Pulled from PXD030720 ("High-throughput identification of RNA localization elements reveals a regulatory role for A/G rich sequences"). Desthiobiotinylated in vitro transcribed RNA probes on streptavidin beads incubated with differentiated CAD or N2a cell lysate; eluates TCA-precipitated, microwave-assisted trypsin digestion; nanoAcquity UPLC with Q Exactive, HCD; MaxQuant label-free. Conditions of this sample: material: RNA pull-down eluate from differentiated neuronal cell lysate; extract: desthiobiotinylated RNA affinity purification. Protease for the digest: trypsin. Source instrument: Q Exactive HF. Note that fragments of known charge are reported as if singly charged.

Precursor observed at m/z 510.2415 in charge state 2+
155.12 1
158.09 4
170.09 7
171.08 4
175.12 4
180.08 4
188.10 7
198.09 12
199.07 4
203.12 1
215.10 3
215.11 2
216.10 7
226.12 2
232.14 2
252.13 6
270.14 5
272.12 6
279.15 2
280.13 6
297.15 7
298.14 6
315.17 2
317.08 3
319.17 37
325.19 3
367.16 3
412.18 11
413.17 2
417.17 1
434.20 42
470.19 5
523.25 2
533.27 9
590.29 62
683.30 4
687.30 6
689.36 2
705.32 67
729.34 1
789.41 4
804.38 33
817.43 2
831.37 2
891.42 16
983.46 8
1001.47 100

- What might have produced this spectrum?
  QSVDGVDSGR
Conf.: confident, 99%

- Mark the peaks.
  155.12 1 unassigned
158.09 4 y1-NH3
170.09 7 unassigned
171.08 4 unassigned
175.12 4 y1
180.08 4 unassigned
188.10 7 a2
198.09 12 b2-H2O
199.07 4 b2-NH3
203.12 1 unassigned
215.10 3 int VD
215.11 2 y2-NH3
216.10 7 b2
226.12 2 unassigned
232.14 2 y2
252.13 6 unassigned
270.14 5 unassigned
272.12 6 int VDG
279.15 2 unassigned
280.13 6 unassigned
297.15 7 b3-H2O
298.14 6 b3-NH3
315.17 2 b3
317.08 3 unassigned
319.17 37 y3
325.19 3 unassigned
367.16 3 unassigned
412.18 11 b4-H2O
413.17 2 b4-NH3
417.17 1 y4-NH3
434.20 42 y4
470.19 5 b5-NH3
523.25 2 unassigned
533.27 9 y5
590.29 62 y6
683.30 4 b7-H2O
687.30 6 y7-H2O
689.36 2 unassigned
705.32 67 y7
729.34 1 unassigned
789.41 4 unassigned
804.38 33 y8
817.43 2 unassigned
831.37 2 unassigned
891.42 16 y9
983.46 8 unassigned
1001.47 100 unassigned